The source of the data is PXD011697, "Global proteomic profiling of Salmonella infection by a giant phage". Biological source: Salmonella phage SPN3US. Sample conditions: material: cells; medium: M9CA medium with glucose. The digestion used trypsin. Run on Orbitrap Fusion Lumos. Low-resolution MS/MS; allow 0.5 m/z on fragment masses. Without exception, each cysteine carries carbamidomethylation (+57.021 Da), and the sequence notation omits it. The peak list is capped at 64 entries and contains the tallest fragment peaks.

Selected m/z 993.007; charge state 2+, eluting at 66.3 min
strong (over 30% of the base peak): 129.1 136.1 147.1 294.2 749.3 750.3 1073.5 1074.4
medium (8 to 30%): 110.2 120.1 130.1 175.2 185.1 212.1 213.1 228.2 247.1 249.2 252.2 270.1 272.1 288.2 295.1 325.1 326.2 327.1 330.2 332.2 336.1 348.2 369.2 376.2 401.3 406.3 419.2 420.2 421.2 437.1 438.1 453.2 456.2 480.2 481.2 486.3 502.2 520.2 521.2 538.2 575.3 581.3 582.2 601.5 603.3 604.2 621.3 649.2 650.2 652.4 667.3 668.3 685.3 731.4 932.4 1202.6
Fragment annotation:
147.1  y1
294.2  y2
480.2  y4
581.3  y5
652.4  y6
749.3  y7
1073.5  y10
601.5  y11(2+)
336.1  b3
437.1  b4
538.2  b5
685.3  b6
129.1  y1-18
731.4  y7-18
419.2  b4-18
520.2  b5-18
667.3  b6-18 or b12(2+)
120.1  imm F
136.1  imm Y
521.2  b5-18 13C
750.3  y7 13C
Putative peptide: GDYTTFVKPNIPATGEFK (0.99)
Modifications: none | Formula: C92H137N21O28 | Theoretical neutral mass: 1983.9942 Da | Cleavages seen: 12 of 17 | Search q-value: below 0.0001 | Measured neutral mass: 1983.999 Da